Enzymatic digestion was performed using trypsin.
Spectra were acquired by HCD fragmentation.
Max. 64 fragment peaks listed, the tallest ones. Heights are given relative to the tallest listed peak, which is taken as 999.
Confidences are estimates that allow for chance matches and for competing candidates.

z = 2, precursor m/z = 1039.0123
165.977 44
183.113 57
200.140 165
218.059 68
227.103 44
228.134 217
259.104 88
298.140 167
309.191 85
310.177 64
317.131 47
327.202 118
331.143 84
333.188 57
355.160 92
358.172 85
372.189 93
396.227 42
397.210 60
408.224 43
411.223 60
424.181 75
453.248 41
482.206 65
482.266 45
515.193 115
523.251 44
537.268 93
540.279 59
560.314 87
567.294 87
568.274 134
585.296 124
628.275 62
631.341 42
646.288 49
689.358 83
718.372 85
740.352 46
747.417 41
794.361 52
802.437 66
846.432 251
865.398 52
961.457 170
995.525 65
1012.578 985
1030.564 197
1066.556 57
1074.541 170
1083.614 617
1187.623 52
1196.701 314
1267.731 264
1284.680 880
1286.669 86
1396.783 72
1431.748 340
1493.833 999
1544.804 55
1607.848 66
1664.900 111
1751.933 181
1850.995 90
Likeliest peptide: ESVGC(cam)IFPILDGASQNEIK
Est. probability: 0.99
PTMs: carbamidomethylation on C5 | Formula: C90H145N23O31S | Calculated mass: 2076.0198 Da | Mass error: -4.7 ppm | Matched intensity: 27% | Backbone bonds with an ion: 8 of 18 | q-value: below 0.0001 | Measured neutral mass: 2076.010 Da | Order not fixed by the main ion series: E1-I6, G12-A13, Q15-K19
Peaks accounted for:
165.977 44 unassigned
183.113 57 unassigned
200.140 165 unassigned
218.059 68 unassigned
227.103 44 unassigned
228.134 217 unassigned
259.104 88 unassigned
298.140 167 b3-H2O+
309.191 85 unassigned
310.177 64 unassigned
317.131 47 unassigned
327.202 118 unassigned
331.143 84 int GC(cam)I
333.188 57 unassigned
355.160 92 b4-H2O+
358.172 85 unassigned
372.189 93 unassigned
396.227 42 unassigned
397.210 60 unassigned
408.224 43 unassigned
411.223 60 unassigned
424.181 75 unassigned
453.248 41 unassigned
482.206 65 unassigned
482.266 45 unassigned
515.193 115 b5-H2O+
523.251 44 unassigned
537.268 93 unassigned
540.279 59 unassigned
560.314 87 unassigned
567.294 87 unassigned
568.274 134 unassigned
585.296 124 unassigned
628.275 62 b6-H2O+
631.341 42 y5+
646.288 49 b6+
689.358 83 unassigned
718.372 85 y6+
740.352 46 unassigned
747.417 41 unassigned
794.361 52 unassigned
802.437 66 unassigned
846.432 251 y8+
865.398 52 unassigned
961.457 170 y9+
995.525 65 unassigned
1012.578 985 unassigned
1030.564 197 unassigned
1066.556 57 unassigned
1074.541 170 y10+
1083.614 617 unassigned
1187.623 52 y11+
1196.701 314 unassigned
1267.731 264 unassigned
1284.680 880 y12+
1286.669 86 unassigned
1396.783 72 unassigned
1431.748 340 y13+
1493.833 999 unassigned
1544.804 55 unassigned
1607.848 66 unassigned
1664.900 111 unassigned
1751.933 181 unassigned
1850.995 90 unassigned